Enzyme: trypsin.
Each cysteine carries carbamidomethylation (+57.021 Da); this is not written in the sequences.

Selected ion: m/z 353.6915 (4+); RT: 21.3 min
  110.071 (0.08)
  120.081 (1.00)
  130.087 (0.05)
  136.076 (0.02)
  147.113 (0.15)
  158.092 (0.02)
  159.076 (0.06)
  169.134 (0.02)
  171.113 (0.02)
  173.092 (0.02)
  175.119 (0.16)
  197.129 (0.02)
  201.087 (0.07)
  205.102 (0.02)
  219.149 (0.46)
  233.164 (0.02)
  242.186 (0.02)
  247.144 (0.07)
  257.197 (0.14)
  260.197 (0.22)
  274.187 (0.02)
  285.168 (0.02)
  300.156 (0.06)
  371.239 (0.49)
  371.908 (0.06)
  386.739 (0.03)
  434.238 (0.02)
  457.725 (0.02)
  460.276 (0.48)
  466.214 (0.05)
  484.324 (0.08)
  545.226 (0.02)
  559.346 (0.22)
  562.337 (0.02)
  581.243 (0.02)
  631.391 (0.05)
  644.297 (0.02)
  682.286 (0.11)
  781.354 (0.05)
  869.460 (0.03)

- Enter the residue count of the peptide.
  12 amino acid residues.

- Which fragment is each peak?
  y1 (175.119) | y2 (274.187) | y3 (371.239) | y4 (484.324) | y5 (631.391) | b6 (644.297) | b7 (781.354) | y1-NH3 (158.092) | internal PV-CO (169.134) | internal PV (197.129) | internal GRDH (466.214) | imm H (110.071) | imm F (120.081)

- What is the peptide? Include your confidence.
  1. VTDGRDHFIPVR 0.99

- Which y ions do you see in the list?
  y1, y2, y3, y4 and y5.

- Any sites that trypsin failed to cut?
  Cleavage did not occur after R5; the total is 1.

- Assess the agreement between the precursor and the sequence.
  The m/z should be 353.6915 in theory, so the error is +0.1 ppm.